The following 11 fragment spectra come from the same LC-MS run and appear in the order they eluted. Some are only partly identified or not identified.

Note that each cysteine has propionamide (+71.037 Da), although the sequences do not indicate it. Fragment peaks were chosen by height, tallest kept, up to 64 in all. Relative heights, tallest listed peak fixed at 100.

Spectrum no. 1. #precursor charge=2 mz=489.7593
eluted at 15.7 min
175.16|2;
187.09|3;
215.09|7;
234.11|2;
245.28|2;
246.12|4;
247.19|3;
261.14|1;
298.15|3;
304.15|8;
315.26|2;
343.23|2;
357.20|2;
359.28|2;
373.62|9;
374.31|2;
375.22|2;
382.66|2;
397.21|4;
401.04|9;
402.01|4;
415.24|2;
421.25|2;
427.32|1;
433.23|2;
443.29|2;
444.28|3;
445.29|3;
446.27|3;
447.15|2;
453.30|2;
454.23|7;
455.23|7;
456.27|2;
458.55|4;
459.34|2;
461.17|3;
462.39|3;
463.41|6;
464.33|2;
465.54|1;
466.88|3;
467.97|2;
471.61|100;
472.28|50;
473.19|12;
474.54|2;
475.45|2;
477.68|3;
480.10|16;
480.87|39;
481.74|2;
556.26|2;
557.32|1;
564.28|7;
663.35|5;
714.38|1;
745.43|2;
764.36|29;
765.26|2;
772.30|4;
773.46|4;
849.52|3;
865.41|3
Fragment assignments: 564.28: y5, 663.35: y6, 764.36: y7, 865.41: y8, 215.09: b2, 415.24: b4, 445.29: y4-H2O, 446.27: y4-NH3, 373.62: y7-H2O 2+, 298.15: b3-H2O, 397.21: b4-H2O, 187.09: a2, 480.87: parent-H2O 2+, 765.26: y7 M+1
Call: ITTVTNN(+0.98)SK
Chance of being right: 0.60
Alternative assignments: ITTVTN(+0.98)NSK (confidence 0.35)
The site of the modification is ambiguous.

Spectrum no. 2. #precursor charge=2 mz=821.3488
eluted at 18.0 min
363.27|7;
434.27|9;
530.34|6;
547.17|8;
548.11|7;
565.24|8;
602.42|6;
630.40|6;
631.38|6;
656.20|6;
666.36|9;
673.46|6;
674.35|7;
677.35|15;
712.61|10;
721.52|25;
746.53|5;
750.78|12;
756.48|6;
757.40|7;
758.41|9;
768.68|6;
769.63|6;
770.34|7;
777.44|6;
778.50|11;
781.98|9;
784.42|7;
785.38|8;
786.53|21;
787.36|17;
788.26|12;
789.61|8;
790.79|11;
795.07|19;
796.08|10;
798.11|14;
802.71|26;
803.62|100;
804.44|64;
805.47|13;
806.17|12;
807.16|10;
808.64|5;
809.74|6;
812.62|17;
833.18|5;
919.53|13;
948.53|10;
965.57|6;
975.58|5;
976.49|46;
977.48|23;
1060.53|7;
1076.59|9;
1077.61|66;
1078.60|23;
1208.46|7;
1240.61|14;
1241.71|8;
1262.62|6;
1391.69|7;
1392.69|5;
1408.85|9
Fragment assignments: 363.27: y3, 434.27: y4, 677.35: y6, 805.47: y7, 919.53: y8, 976.49: y9, 1077.61: y10, 1240.61: y11, 721.52: y13 2+, 565.24: b5, 666.36: b6, 965.57: b9, 1208.46: b11, 1060.53: y10-NH3, 530.34: y10-H2O 2+, 712.61: y13-H2O 2+, 547.17: b5-H2O, 948.53: b9-NH3, 1262.62: b12-NH3, 1391.69: b13-NH3, 812.62: parent-H2O 2+, 977.48: y9 M+1, 1078.60: y10 M+1, 1241.71: y11 M+1, 1392.69: b13-NH3 M+1
Call: AENSYTGNQN(+0.98)QAESK
Chance of being right: 0.70
Alternative assignments: AENSYTGNQNQ(+0.98)AESK (confidence 0.25)
The site of the modification is ambiguous.

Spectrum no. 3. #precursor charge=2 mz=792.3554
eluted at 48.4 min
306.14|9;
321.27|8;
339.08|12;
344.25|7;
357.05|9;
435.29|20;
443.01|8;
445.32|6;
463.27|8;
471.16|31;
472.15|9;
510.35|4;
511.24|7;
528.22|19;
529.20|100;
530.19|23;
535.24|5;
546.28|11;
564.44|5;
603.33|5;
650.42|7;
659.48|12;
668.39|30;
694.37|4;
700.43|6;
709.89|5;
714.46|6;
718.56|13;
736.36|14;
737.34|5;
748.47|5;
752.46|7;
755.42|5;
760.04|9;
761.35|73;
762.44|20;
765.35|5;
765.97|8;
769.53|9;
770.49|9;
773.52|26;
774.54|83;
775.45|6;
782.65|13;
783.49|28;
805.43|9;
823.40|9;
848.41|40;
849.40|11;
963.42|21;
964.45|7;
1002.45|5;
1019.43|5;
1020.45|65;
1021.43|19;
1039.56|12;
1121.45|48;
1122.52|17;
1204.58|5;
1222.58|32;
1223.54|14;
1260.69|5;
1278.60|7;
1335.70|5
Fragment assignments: 306.14: y2, 535.24: y4, 761.35: y6, 848.41: y7, 963.42: y8, 1020.45: y9, 1121.45: y10, 1222.58: y11, 1335.70: y12, 668.39: y12 2+, 463.27: b4, 564.44: b5, 736.36: b7, 823.40: b8, 1278.60: b12, 1002.45: y9-H2O, 1204.58: y11-H2O, 659.48: y12-H2O 2+, 709.89: y13-H2O 2+, 344.25: b3-H2O, 445.32: b4-H2O, 546.28: b5-H2O, 603.33: b6-H2O, 805.43: b8-H2O, 1260.69: b12-H2O, 435.29: a4, 783.49: parent-H2O 2+, 737.34: b7 M+1, 762.44: y6 M+1, 849.40: y7 M+1, 964.45: y8 M+1, 1021.43: y9 M+1, 1122.52: y10 M+1, 1223.54: y11 M+1
Call: FTLTTGN(+0.98)SPENDMR
Chance of being right: 0.99
Modified residues: deamidation on N7
Mass error: +1.8 ppm
Bond coverage: 9 of 13
Order not fixed by the main ion series: F1-T2, P9-E10, N11-D12, M13-R14

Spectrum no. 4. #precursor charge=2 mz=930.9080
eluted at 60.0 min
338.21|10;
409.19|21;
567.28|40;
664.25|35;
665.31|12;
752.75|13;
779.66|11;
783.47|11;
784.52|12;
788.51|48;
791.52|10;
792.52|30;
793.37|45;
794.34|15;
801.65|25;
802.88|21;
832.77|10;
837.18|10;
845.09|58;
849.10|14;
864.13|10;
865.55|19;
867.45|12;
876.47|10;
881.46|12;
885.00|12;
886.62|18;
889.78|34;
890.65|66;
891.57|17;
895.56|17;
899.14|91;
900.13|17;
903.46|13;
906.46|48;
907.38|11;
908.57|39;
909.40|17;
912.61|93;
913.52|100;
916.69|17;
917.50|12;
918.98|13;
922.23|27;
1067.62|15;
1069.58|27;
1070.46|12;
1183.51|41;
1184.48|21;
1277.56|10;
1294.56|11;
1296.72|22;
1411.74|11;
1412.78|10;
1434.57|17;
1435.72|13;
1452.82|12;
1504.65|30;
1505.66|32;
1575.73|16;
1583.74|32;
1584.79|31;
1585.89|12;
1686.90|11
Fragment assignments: 664.25: y6, 793.37: y7, 906.46: y8, 1069.58: y9, 1183.51: y10, 1296.72: y11, 1411.74: y12, 1583.74: y14, 792.52: y14 2+, 849.10: y15 2+, 791.52: b7, 1067.62: b9, 665.31: y6 M+1, 794.34: y7 M+1, 907.38: y8 M+1, 1070.46: y9 M+1, 1184.48: y10 M+1, 1412.78: y12 M+1
Call: YIGDDINYIEGSEDEK with an M+1 precursor
Chance of being right: 0.90
Modified residues: none
Bond coverage: 9 of 15
Order not fixed by the main ion series: G3-D4, G11-K16

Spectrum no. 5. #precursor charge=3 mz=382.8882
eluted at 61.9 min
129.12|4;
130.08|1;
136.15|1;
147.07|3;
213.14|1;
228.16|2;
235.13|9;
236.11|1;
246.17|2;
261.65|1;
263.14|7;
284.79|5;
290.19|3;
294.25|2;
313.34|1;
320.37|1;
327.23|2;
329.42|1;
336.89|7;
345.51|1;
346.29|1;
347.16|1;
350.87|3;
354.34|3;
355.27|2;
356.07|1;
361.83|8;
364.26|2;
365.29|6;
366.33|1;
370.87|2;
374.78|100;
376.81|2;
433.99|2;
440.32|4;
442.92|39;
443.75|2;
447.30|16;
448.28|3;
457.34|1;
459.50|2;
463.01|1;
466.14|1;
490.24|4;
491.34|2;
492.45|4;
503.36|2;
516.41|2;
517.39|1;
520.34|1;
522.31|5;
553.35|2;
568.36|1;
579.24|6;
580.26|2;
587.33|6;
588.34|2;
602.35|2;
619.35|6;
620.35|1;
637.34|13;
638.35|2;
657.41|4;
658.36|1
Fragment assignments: 147.07: y1, 447.30: y4, 657.41: y6, 442.92: y8 2+, 263.14: b2, 490.24: b4, 587.33: b5, 129.12: y1-H2O, 235.13: a2, 448.28: y4 M+1, 588.34: b5 M+1, 658.36: y6 M+1
Call: YVINPLN(+0.98)GKK
Chance of being right: 0.95
Modified residues: deamidation on N7
Mass error: -1.5 ppm
Bond coverage: 5 of 9
Order not fixed by the main ion series: Y1-V2, I3-N4, N7-K9

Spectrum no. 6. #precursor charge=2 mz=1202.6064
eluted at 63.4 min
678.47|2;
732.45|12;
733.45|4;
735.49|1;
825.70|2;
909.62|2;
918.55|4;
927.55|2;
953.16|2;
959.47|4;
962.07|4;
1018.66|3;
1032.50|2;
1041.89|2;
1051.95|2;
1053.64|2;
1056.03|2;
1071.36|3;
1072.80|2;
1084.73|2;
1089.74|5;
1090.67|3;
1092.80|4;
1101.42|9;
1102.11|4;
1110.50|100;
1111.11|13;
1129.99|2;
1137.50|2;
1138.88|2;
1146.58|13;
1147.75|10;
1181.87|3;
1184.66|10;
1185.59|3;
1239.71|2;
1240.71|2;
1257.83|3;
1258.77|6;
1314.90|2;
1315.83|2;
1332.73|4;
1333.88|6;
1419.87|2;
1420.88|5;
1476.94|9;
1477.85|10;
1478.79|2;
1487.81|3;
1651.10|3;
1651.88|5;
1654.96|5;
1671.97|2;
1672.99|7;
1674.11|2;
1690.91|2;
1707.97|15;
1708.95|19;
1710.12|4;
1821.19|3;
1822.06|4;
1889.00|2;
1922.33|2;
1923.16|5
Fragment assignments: 732.45: y7, 918.55: y9, 1089.74: y11, 1146.58: y12, 1332.73: y13, 1476.94: y15, 1707.97: y17, 1110.50: y22 2+, 927.55: b9, 1257.83: b12, 1671.97: b17, 1690.91: y17-NH3, 1101.42: y22-H2O 2+, 678.47: b7-H2O, 1239.71: b12-H2O, 1654.96: b17-NH3, 733.45: y7 M+1, 1090.67: y11 M+1, 1147.75: y12 M+1, 1240.71: b12-H2O M+1, 1477.85: y15 M+1, 1708.95: y17 M+1
Call: LAPSLTLGCGSWGGNSVSENVGVK with an M+1 precursor
Chance of being right: 0.90
Alternative assignments: LAPSLTLGCGSWGGN(+0.98)SVSENVGVK (confidence 0.10)
The 1 Da shift has two readings: isotope or deamidation.
Modified residues: only the fixed ones
Bond coverage: 8 of 23
Order not fixed by the main ion series: L1-A2, P3-L7, G8-C9, G10-S11, G14-N15, S16-V17, S18-K24

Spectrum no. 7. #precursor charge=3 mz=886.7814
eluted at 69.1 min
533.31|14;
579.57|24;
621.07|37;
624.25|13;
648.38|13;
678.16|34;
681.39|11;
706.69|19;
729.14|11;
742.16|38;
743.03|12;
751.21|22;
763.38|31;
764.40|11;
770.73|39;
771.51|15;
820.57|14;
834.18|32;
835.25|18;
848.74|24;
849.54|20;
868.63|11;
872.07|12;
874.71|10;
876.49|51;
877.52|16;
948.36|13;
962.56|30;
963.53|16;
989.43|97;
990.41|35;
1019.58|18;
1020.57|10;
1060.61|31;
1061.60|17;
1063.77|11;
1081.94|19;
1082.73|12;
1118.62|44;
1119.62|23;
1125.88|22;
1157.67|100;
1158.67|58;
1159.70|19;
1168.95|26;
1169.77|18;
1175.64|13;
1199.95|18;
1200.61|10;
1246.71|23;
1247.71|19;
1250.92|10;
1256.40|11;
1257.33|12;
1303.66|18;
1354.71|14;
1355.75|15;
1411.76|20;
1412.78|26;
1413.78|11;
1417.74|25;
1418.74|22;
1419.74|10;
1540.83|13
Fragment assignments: 533.31: y5, 648.38: y6, 763.38: y7, 876.49: y8, 1060.61: y10, 1157.67: y11, 1355.75: y13, 1412.78: y14, 1540.83: y16, 770.73: y16 2+, 820.57: y17 2+, 1125.88: y24 2+, 1250.92: y26 2+, 834.18: y26 3+, 681.39: b7, 962.56: b10, 1019.58: b11, 1118.62: b12, 1175.64: b13, 1246.71: b14, 1303.66: b15, 1063.77: b23 2+, 579.57: y11 2+ or b13-H2O 2+, 989.43: y9 or y21 2+, 764.40: y7 M+1, 877.52: y8 M+1, 963.53: b10 M+1, 1020.57: b11 M+1, 1061.60: y10 M+1, 1119.62: b12 M+1, 1158.67: y11 M+1, 1247.71: b14 M+1, 1413.78: y14 M+1
Call: SAYSSGKPAIGVGAGN(-17.03)TPAIIDDSADIK
Chance of being right: 0.70

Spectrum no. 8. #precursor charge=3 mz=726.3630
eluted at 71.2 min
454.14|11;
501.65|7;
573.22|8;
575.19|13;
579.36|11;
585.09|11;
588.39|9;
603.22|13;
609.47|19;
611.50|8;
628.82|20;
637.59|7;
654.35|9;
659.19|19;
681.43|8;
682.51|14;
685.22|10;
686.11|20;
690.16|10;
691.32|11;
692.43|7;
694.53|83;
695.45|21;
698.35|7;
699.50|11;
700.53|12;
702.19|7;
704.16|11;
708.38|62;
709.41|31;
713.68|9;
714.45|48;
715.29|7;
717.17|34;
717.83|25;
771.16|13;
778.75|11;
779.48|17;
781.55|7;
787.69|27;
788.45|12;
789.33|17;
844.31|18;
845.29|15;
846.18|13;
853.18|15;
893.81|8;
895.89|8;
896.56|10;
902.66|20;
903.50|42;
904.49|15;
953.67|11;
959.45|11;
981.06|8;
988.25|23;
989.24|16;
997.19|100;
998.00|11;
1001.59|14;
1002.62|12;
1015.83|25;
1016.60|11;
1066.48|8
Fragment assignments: 575.19: y5, 903.50: y8, 603.22: b5, 690.16: b6, 789.33: b7, 959.45: b9, 588.39: b11 2+, 454.14: b4-H2O, 904.49: y8 M+1
Call: ENEVMSVGLDTVN(+0.98)NVESLVK
Chance of being right: 0.70
Alternative assignments: ENEVMSVGLDTVNNVESLVK with an M+1 precursor (confidence 0.15)

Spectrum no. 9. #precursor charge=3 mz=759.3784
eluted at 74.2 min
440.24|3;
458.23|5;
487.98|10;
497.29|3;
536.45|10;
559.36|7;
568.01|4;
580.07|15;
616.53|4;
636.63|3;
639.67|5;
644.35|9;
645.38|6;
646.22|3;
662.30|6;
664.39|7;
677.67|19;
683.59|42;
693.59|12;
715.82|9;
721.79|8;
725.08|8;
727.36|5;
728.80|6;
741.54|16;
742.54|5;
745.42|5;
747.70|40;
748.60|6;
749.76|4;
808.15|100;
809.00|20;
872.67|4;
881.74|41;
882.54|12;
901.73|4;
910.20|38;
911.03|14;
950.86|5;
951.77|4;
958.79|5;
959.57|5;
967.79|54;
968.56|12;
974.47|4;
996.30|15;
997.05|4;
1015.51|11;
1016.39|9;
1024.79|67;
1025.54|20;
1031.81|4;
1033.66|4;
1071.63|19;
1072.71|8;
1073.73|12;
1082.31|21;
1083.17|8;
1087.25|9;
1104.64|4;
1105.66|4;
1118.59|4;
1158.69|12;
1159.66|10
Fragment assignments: 559.36: y5, 974.47: y8, 487.98: y8 2+, 1071.63: y9, 536.45: y9 2+, 1158.69: y10, 580.07: y10 2+, 636.63: y11 2+, 693.59: y12 2+, 728.80: y13 2+, 808.15: y15 2+, 881.74: y16 2+, 910.20: y17 2+, 967.79: y18 2+, 996.30: y19 2+, 1024.79: y20 2+, 683.59: y20 3+, 1082.31: y21 2+, 721.79: y21 3+, 458.23: b5, 662.30: b7, 1118.59: b12, 440.24: b5-H2O, 497.29: b6-H2O, 644.35: b7-H2O, 1072.71: y9 M+1, 1159.66: y10 M+1
Call: LDGGN(+0.98)GFTGANISPHYDSLLVK
Chance of being right: 0.98
Modified residues: deamidation on N5
Mass error: +0.6 ppm
Bond coverage: 14 of 21
Order not fixed by the main ion series: T8-G9, H15-D17, S18-K22

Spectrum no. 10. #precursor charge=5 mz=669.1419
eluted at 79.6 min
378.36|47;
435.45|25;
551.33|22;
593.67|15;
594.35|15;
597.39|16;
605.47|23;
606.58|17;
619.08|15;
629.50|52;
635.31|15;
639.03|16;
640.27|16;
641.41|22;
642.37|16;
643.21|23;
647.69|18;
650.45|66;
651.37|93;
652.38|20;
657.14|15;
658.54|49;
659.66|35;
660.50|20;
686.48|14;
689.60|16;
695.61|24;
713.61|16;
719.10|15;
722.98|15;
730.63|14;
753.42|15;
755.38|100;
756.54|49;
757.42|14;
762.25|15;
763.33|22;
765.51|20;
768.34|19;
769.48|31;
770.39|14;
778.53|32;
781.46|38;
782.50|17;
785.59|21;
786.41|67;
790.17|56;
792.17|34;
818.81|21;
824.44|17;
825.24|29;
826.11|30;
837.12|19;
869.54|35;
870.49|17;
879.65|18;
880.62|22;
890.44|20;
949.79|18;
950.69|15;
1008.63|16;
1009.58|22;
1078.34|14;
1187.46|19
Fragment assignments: 658.54: y6, 755.38: y7, 378.36: y7 2+, 869.54: y8, 629.50: y12 2+, 837.12: y15 2+, 1008.63: y18 2+, 753.42: b7, 778.53: b14 2+, 949.79: b17 2+, 1078.34: b19 2+, 1187.46: b21 2+, 641.41: y6-NH3, 756.54: y7 M+1, 870.49: y8 M+1
Call: ALVMKPIDTQLDTELDNWAFAVNPDEVAPK with an M+1 precursor
Chance of being right: 0.85
Modified residues: none
Bond coverage: 11 of 29
Order not fixed by the main ion series: A1-I7, D8-D12, T13-E14, D16-N17, F20-A21, D25-K30

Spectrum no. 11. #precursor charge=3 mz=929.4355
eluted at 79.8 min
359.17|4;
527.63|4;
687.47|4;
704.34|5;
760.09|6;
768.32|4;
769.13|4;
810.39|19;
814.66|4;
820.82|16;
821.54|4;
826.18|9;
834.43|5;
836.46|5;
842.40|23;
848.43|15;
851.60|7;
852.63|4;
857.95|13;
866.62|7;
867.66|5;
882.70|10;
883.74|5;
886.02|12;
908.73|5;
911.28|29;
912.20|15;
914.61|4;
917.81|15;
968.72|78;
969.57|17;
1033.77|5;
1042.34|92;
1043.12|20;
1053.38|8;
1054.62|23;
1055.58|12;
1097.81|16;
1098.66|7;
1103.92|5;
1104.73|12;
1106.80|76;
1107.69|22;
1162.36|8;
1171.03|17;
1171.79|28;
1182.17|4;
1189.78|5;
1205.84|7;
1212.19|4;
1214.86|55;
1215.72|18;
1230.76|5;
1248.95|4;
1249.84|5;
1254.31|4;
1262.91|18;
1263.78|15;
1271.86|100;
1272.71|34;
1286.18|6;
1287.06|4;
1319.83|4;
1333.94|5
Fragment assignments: 768.32: y14 2+, 826.18: y15 2+, 882.70: y16 2+, 911.28: y17 2+, 968.72: y18 2+, 1042.34: y19 2+, 1106.80: y20 2+, 1171.03: y21 2+, 1214.86: y22 2+, 810.39: y22 3+, 1271.86: y23 2+, 848.43: y23 3+, 886.02: y24 3+, 359.17: b3, 704.34: b6, 1230.76: y11-H2O
Call: MINSEEFN(+0.98)GLDASEGFEGIIDKLEK
Chance of being right: 0.65

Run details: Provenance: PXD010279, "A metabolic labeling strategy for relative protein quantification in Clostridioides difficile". Material from Clostridioides difficile 630 was analysed. Experimental condition: strain: 630Δerm; material: cells; extract: cytosolic protein fraction; medium: brain heart infusion (BHI) complex medium; time: late exponential phase; internal standard: 15N-labelled cells grown on 15N-CDCM. Enzyme: trypsin. Setup: LTQ Orbitrap Velos, CID. Expect fragment mass errors of up to 0.5 m/z.